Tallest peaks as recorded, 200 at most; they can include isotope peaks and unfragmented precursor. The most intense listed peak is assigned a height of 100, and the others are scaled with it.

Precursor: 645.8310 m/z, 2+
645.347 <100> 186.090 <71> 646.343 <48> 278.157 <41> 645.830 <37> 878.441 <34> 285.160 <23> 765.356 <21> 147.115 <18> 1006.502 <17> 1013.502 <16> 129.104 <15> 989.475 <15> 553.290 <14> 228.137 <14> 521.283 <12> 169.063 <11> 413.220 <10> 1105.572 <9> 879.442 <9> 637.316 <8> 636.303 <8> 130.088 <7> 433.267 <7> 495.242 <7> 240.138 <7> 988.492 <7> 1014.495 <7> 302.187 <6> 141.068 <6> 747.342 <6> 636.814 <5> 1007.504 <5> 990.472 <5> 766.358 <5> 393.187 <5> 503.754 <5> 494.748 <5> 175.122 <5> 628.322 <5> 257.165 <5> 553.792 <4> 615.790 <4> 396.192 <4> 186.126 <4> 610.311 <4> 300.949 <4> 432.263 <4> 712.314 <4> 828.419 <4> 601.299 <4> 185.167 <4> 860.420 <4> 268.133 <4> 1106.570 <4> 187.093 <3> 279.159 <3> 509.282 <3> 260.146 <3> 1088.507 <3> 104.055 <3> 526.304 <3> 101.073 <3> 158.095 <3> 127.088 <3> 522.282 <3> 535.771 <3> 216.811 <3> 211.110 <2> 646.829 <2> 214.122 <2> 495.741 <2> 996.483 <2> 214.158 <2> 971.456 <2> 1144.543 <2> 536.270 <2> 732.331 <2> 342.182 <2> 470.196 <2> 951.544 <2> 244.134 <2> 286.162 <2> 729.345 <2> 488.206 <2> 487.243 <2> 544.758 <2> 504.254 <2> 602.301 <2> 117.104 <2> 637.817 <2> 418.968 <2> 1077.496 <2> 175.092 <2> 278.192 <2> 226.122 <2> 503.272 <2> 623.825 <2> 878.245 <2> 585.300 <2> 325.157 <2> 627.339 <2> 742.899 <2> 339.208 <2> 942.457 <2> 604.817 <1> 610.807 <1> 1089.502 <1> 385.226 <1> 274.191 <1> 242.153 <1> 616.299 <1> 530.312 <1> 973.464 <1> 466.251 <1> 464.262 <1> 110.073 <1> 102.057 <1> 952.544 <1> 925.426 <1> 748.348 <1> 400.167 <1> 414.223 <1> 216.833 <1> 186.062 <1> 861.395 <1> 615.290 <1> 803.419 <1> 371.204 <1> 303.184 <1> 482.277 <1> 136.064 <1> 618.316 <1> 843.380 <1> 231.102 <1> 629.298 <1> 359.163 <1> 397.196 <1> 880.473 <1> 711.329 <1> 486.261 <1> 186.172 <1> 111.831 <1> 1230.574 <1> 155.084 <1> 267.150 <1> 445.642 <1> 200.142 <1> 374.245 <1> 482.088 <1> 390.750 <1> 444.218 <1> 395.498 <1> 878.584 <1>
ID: ANVQIEDKDMK, 0.99
Modifications: none | Elemental formula: C53H91N15O20S | Calculated mass: 1289.6286 Da | Error: +14.6 ppm | Bond coverage: 9 of 10 | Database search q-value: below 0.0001 | Species: Carnobacterium divergens | Residues the ladder does not order: E6-D7
Ion assignments: 101.073 imm(Q) | 102.057 imm(E) | 104.055 imm(M) | 129.104 y1-H2O | 130.088 y1-NH3 | 147.115 y1 | 158.095 a2 | 169.063 b2-NH3 | 186.090 b2 | 186.126 internal NV-CO | 187.093 b2 isotope | 200.142 internal VQ-CO | 214.122 internal NV | 214.158 internal QI-CO | 228.137 internal VQ | 242.153 internal QI | 244.134 internal DK | 257.165 a3 | 260.146 y2-H2O | 267.150 b3-H2O | 268.133 b3-NH3 | 278.157 y2 | 279.159 y2 isotope | 285.160 b3 | 286.162 b3 isotope | 342.182 internal NVQ | 359.163 internal DKD | 385.226 a4 | 393.187 y3 | 396.192 b4-NH3 | 397.196 b4-NH3 isotope | 413.220 b4 | 414.223 b4 isotope | 486.261 internal IEDK | 488.206 internal EDKD | 494.748 y8-H2O²⁺ | 495.242 y8-NH3²⁺ | 495.741 y8-NH3²⁺ isotope | 503.272 y4-H2O | 503.754 y8²⁺ | 504.254 y8²⁺ isotope | 509.282 b5-NH3 | 521.283 y4 | 522.282 y4 isotope | 526.304 b5 | 553.290 y9²⁺ | 553.792 y9²⁺ isotope | 610.311 y10²⁺ | 637.316 precursor-NH3²⁺ | 637.817 precursor-NH3²⁺ isotope | 645.830 precursor²⁺ | 747.342 y6-H2O | 748.348 y6-H2O isotope | 765.356 y6 | 766.358 y6 isotope | 878.441 y7 | 879.442 y7 isotope | 988.492 y8-H2O | 989.475 y8-NH3 | 990.472 y8-NH3 isotope | 996.483 b9-NH3 | 1006.502 y8 | 1007.504 y8 isotope | 1013.502 b9 | 1105.572 y9 | 1106.570 y9 isotope | 1144.543 b10

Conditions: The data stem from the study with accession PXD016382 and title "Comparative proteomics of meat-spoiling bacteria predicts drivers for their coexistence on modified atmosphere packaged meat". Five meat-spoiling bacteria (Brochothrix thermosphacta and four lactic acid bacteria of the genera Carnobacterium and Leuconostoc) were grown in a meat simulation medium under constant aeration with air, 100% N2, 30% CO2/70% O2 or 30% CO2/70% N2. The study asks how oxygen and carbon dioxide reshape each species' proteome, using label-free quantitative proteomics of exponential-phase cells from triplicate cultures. Sample details: material: bacterial cells; medium: meat simulation medium; time: exponential growth phase. Protein cleavage by trypsin. Spectra were acquired by HCD fragmentation; the instrument was Q Exactive HF-X.